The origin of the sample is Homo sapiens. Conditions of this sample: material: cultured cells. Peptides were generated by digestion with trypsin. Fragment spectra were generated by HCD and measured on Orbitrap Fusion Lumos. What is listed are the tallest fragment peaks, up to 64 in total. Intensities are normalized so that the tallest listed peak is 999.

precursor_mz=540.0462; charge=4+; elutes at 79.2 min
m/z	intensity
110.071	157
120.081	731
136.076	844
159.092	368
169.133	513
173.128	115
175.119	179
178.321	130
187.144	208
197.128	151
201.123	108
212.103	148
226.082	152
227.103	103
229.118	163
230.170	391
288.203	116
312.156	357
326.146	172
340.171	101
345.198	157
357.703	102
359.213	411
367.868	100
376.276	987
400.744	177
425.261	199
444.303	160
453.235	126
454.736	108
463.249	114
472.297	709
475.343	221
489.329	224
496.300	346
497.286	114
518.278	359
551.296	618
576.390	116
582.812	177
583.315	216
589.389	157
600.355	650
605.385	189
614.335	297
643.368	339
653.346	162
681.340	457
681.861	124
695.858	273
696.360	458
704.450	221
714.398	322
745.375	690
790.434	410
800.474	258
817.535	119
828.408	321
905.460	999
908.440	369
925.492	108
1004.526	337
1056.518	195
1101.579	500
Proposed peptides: {"[TMT6plex]-EIQNQTLPVDFFAHLR": "99%"}
Molecular formula: C96[13C]4H154N25[15N]O27
Mass error: -1.1 ppm
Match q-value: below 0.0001
Protein match: Methionine synthase reductase (MTRR, Q9UBK8)
Residues: 75-90
Taxon: Homo sapiens
Observed mass: 2156.156 Da
Stretches of unproven order: Q5-L7
Marked peaks: {"110.071": "imm(H)", "120.081": "imm(F)", "175.119": "y1", "230.170": "whole tag", "288.203": "y2", "312.156": "internal PVD", "359.213": "b1", "367.868": "y9^3", "425.261": "y3", "444.303": "a2", "453.235": "y7^2", "472.297": "b2", "496.300": "y4", "551.296": "y9^2", "600.355": "b3", "643.368": "y5", "714.398": "b4", "790.434": "y6", "905.460": "y7", "925.492": "b6-H2O", "1004.526": "y8", "1101.579": "y9"}